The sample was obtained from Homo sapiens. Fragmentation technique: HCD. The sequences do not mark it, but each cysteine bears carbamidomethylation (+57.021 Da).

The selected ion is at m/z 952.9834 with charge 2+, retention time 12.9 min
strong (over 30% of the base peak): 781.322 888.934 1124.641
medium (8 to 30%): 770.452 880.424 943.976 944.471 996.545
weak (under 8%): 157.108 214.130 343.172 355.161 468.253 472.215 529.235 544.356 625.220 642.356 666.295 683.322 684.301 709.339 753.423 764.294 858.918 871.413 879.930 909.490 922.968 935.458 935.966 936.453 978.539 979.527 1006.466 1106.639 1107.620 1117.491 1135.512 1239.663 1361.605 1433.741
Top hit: RGEEGHDPKEPEQLRK
Confidence in the match: very strong, 99%
Mods: none; Chemical formula: C79H129N27O28; Theoretical neutral mass: 1903.9500 Da; Intensity explained: 78%; Backbone bonds with an ion: 10 of 15; From protein: Heterogeneous nuclear ribonucleoprotein A3 (HNRNPA3, P51991); Residues: 21-36; Residues whose order the peaks leave open: R1-G2, P8-K9, P11-E12, Q13-R15
Fragment ions: 544.356 = y4, 770.452 = y6, 1124.641 = y9, 1239.663 = y10, 1433.741 = y12, 214.130 = b2, 343.172 = b3, 472.215 = b4, 529.235 = b5, 666.295 = b6, 781.322 = b7, 1006.466 = b9, 1135.512 = b10, 1361.605 = b12, 879.930 = b15(2+), 753.423 = y6-NH3, 1106.639 = y9-H2O, 1107.620 = y9-NH3, 764.294 = b7-NH3, 1117.491 = b10-H2O, 871.413 = b15-NH3(2+), 943.976 = p-H2O(2+), 944.471 = p-NH3(2+), 355.161 = int. PEQ, 880.424 = b15(2+)+i